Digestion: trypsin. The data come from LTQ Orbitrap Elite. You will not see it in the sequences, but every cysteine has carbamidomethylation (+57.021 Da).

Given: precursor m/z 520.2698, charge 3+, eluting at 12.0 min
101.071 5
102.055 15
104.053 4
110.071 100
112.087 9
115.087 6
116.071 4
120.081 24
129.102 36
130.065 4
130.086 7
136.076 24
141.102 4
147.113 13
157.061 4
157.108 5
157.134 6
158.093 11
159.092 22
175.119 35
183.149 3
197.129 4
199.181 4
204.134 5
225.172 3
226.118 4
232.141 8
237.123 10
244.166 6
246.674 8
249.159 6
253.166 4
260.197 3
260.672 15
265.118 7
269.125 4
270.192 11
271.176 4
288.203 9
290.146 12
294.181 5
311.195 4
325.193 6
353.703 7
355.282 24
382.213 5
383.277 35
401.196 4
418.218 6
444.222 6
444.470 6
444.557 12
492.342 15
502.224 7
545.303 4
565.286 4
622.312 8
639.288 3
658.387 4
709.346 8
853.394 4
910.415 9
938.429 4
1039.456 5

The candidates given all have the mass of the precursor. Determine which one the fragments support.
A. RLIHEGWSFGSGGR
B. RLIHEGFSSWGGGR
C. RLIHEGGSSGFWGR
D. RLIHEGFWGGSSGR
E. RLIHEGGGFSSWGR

It's C: RLIHEGGSSGFWGR.

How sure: confident
Fragment assignments: Imm-E (102.055), Imm-H (110.071), Imm-R-17 (112.087), Imm-F (120.081), y1-18 (157.108), y1-17 (158.093), Imm-W (159.092), y1 (175.119), y2 (232.141), b2-17 (253.166), b4(2+) (260.672), b2 (270.192), b5(2+) (325.193), b6(2+) (353.703), a3 (355.282), b7(2+) (382.213), b3 (383.277), y3-17 (401.196), y3 (418.218), y4 (565.286), y5 (622.312), y6 (709.346), y8 (853.394), y9 (910.415), y10 (1039.456)